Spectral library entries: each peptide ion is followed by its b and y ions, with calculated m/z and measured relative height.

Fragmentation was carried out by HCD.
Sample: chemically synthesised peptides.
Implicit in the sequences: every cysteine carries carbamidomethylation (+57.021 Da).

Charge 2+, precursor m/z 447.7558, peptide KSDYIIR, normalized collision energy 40
175.119;100.0% [y1],
216.134;5.3% [b2],
288.203;24.1% [y2],
331.161;2.0% [b3],
401.287;13.2% [y3],
564.350;85.0% [y4],
679.377;34.4% [y5],
766.409;95.0% [y6]

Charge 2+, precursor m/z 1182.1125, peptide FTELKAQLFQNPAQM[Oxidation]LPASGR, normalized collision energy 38
175.119;12.1% [y1],
232.140;9.6% [y2],
249.123;25.0% [b2],
319.172;6.8% [y3],
378.166;56.4% [b3],
390.210;3.3% [y4],
487.262;100.0% [y5],
491.250;17.1% [b4],
600.346;22.0% [y6],
619.345;4.8% [b5],
690.382;37.2% [b6],
747.382;4.5% [y7],
818.441;12.5% [b7],
931.525;10.8% [b8],
1043.530;25.7% [y10],
1157.573;6.5% [y11],
1432.700;6.0% [y13]

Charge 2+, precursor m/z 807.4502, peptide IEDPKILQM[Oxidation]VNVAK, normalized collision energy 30
147.113;13.4% [y1],
218.150;18.5% [y2],
243.134;8.0% [b2],
317.218;4.4% [y3],
358.161;9.6% [b3],
431.261;5.3% [y4],
530.330;3.3% [y5],
542.789;7.8% [b9^2+],
580.347;5.7% [y10^2+],
583.309;4.6% [b5],
628.873;100.0% [y11^2+],
649.345;5.6% [b11^2+],
677.365;5.7% [y6],
686.387;10.7% [y12^2+],
696.393;10.3% [b6],
698.879;4.1% [b12^2+],
750.908;5.8% [y13^2+],
805.424;8.1% [y7],
809.477;6.1% [b7],
918.508;16.7% [y8],
937.535;2.4% [b8],
1031.592;14.0% [y9],
1159.687;2.8% [y10],
1183.639;2.9% [b10],
1256.740;5.8% [y11],
1297.682;4.0% [b11]